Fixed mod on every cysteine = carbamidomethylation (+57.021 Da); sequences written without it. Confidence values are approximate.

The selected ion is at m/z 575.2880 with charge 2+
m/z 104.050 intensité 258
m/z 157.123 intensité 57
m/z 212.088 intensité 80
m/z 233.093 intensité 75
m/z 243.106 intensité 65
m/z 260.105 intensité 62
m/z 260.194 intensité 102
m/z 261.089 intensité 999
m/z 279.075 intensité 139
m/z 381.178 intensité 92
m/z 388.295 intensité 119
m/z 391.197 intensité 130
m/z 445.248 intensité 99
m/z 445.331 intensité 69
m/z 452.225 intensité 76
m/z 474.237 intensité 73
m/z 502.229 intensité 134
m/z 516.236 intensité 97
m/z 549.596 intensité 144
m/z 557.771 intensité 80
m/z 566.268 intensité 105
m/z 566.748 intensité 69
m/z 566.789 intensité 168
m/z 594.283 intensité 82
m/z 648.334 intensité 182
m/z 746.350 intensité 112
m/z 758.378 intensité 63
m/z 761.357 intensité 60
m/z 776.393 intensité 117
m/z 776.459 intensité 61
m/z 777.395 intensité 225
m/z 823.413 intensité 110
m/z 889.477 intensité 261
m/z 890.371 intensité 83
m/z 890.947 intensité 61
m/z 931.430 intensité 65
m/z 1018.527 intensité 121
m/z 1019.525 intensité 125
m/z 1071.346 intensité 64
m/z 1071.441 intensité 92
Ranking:
#1 MELQEMQLK: 50%
#2 MEIQEMQLK: 50%
I/L variants: identical fragment masses.
Precursor neutral mass: 1148.561 Da
Assignments for the leading candidate:
m/z 104.050 intensité 258 <M immonium>
m/z 157.123 intensité 57 <n/a>
m/z 212.088 intensité 80 <n/a>
m/z 233.093 intensité 75 <a2>
m/z 243.106 intensité 65 <n/a>
m/z 260.105 intensité 62 <internal-MQ>
m/z 260.194 intensité 102 <y2>
m/z 261.089 intensité 999 <b2>
m/z 279.075 intensité 139 <n/a>
m/z 381.178 intensité 92 <n/a>
m/z 388.295 intensité 119 <n/a>
m/z 391.197 intensité 130 <n/a>
m/z 445.248 intensité 99 <n/a>
m/z 445.331 intensité 69 <n/a>
m/z 452.225 intensité 76 <n/a>
m/z 474.237 intensité 73 <a4>
m/z 502.229 intensité 134 <b4>
m/z 516.236 intensité 97 <n/a>
m/z 549.596 intensité 144 <n/a>
m/z 557.771 intensité 80 <n/a>
m/z 566.268 intensité 105 <n/a>
m/z 566.748 intensité 69 <n/a>
m/z 566.789 intensité 168 <n/a>
m/z 594.283 intensité 82 <n/a>
m/z 648.334 intensité 182 <y5>
m/z 746.350 intensité 112 <n/a>
m/z 758.378 intensité 63 <y6-18>
m/z 761.357 intensité 60 <n/a>
m/z 776.393 intensité 117 <y6>
m/z 776.459 intensité 61 <n/a>
m/z 777.395 intensité 225 <n/a>
m/z 823.413 intensité 110 <n/a>
m/z 889.477 intensité 261 <y7>
m/z 890.371 intensité 83 <b7>
m/z 890.947 intensité 61 <n/a>
m/z 931.430 intensité 65 <n/a>
m/z 1018.527 intensité 121 <y8>
m/z 1019.525 intensité 125 <y8+i>
m/z 1071.346 intensité 64 <n/a>
m/z 1071.441 intensité 92 <n/a>

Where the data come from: In terms of species, the sample is from Homo sapiens. Conditions of this sample: strain: HepaRG; material: differentiated HepaRG cells; genotype: vector control. Proteins were cut into peptides with trypsin. Instrument of acquisition: 6550 iFunnel Q-TOF LC/MS.